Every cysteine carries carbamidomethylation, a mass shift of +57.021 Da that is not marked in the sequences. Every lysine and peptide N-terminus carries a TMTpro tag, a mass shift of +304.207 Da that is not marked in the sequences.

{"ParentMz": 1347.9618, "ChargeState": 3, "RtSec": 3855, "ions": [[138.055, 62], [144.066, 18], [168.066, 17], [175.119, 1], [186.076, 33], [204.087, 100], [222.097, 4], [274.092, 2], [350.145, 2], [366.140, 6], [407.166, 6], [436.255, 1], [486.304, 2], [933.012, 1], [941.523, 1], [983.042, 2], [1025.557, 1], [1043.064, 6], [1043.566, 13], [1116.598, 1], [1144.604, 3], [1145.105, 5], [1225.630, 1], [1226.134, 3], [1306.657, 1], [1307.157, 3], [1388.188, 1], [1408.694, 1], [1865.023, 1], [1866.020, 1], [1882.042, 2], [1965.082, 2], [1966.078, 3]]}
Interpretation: MIENGSLSFLPTLR carrying about 2159 Da of N-glycan of unsettled composition, taking the precursor as the M+1 isotope peak
Est. probability: 90%
Alternative assignments: none close
Neutral mass: 4040.864 Da
Fragment annotation:
138.06: ox HexNAc fragment
144.07: ox HexNAc fragment
168.07: ox HexNAc-2H2O
175.12: y1+
186.08: ox HexNAc-H2O
204.09: ox HexNAc
366.14: ox HexHexNAc
436.26: b1+
486.30: y4+
941.52: Y0++
1043.06: Y1++
1043.57: Y1++ isotope
1144.60: Y2++
1145.11: Y2++ isotope
1225.63: Y3++
1226.13: Y3++ isotope
1306.66: Y4++
1307.16: Y4++ isotope
1882.04: Y0+

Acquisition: The sample was obtained from Homo sapiens. The sample: material: aortic valve leaflet; extract: guanidine HCl extract, glycopeptide enriched (HILIC-Z); multiplexed groups: control valve, noncalcified and calcified regions of diseased valve, pooled reference. The protein sample was treated with trypsin for digestion. Instrument and fragmentation method: Orbitrap Ascend, HCD.